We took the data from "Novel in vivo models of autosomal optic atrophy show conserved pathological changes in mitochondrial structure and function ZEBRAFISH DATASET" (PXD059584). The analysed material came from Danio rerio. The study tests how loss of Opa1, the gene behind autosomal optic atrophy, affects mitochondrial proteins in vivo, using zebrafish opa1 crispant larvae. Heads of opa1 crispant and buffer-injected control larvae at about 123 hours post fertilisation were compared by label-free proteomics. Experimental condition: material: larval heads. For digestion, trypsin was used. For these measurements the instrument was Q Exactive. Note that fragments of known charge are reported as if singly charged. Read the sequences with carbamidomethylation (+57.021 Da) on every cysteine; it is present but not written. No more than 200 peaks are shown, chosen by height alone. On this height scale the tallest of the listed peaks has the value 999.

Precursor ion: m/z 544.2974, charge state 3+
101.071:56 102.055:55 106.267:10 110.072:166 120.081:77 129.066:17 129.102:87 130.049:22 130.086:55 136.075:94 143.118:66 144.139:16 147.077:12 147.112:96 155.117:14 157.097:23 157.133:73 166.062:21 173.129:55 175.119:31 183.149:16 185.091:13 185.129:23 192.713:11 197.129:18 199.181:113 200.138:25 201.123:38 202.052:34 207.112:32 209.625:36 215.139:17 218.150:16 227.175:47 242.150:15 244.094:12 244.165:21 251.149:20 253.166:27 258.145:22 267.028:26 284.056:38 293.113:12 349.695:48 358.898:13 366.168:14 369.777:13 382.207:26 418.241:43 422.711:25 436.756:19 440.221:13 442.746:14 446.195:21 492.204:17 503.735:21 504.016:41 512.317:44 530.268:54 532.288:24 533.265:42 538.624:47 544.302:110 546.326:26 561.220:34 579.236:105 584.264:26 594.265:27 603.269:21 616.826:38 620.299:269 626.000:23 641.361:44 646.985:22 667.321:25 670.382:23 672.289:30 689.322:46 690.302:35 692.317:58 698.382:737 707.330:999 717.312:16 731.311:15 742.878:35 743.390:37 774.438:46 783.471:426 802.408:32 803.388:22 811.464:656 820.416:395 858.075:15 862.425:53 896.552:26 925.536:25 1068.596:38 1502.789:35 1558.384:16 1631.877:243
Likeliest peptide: IRELEGLLSSDRDK
Estimated probability: 0.99
Modifications: none
Formula: C68H119N21O25
Calculated monoisotopic mass: 1629.8686 Da
Backbone bonds with an ion: 10 of 13
From protein: Lamin-B2 (lmnb2, B3DFN3)
Species: Danio rerio
Residues the ladder does not order: I1-E3, R12-D13
Fragment matches: 707.33 [y6], 698.38 [b6], 811.46 [b7], 783.47 [a7], 820.42 [y7], 620.30 [y5], 199.18 [internal LL-CO], 147.11 [y1], 129.10 [y1-H2O], 130.09 [y1-NH3], 102.06 [E immonium], 173.13 [internal LS-CO], 349.70 [b6²⁺], 227.18 [internal LL], 538.62 [precursor-NH3³⁺], 689.32 [y6-H2O], 641.36 [b5], 512.32 [b4], 418.24 [y3], 533.27 [y4], 616.83 [y11²⁺], 201.12 [internal LS], 209.63 [y3²⁺], 690.30 [y6-NH3], 802.41 [y7-H2O], 253.17 [b2-NH3], 382.21 [b3-NH3], 803.39 [y7-NH3], 603.27 [y5-NH3], 446.20 [internal SSDR]